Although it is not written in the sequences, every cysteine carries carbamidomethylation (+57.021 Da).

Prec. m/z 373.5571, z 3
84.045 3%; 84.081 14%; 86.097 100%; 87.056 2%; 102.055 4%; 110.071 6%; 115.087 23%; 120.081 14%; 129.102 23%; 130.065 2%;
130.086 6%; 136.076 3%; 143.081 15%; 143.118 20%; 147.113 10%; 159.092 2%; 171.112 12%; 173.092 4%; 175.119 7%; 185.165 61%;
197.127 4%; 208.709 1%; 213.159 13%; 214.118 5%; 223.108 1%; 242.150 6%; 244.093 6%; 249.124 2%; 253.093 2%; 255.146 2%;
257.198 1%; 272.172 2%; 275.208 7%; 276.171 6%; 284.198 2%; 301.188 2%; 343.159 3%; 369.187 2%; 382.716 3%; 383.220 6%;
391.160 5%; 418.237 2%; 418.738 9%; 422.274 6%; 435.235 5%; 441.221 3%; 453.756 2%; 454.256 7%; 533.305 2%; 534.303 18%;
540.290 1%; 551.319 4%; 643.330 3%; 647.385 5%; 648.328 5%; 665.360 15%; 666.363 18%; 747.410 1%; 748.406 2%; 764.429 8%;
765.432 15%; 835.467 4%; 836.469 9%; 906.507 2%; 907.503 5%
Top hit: LVAAVNEFKK - 0.99
Modifications: none
Mass error: -0.1 ppm
Share of listed intensity explained: 74%
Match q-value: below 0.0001
Protein: ATP synthase subunit alpha (atpA, A0A9R0P570)
Location: 500-509
Organism: Amycolatopsis mediterranei
Neutral mass: 1117.649 Da
Stretches of unproven order: L1-V2
Fragment matches: immonium L/I at 86.10 | a2 at 185.17 | y1-H2O at 129.10 | int(AA-CO) at 115.09 | int(VA-CO) at 143.12 | y5 at 665.36 | int(AA) at 143.08 | immonium K-NH3 at 84.08 | immonium F at 120.08 | b2 at 213.16 | int(VA) at 171.11 | y1 at 147.11 | y6 at 764.43 | y2 at 275.21 | y3 at 422.27 | int(FK) at 276.17 | int(NE) at 244.09 | int(VAA) at 242.15 | y1-NH3 at 130.09 | int(NEF) at 391.16 | y5-NH3 at 648.33 | int(VN) at 214.12 | immonium E at 102.06 | y4 at 551.32 | y7 at 835.47 | int(VNE) at 343.16 | y6++ at 382.72 | immonium E-H2O at 84.05 | y7++ at 418.24 | y8++ at 453.76 | immonium N at 87.06 | y4-H2O at 533.31 | b3 at 284.20 | y8 at 906.51 | y6-NH3 at 747.41 | y2-H2O at 257.20

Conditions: Derived from Amycolatopsis mediterranei S699. The sample: material: cells. Digestion protease: trypsin. Acquisition instrument: Q Exactive.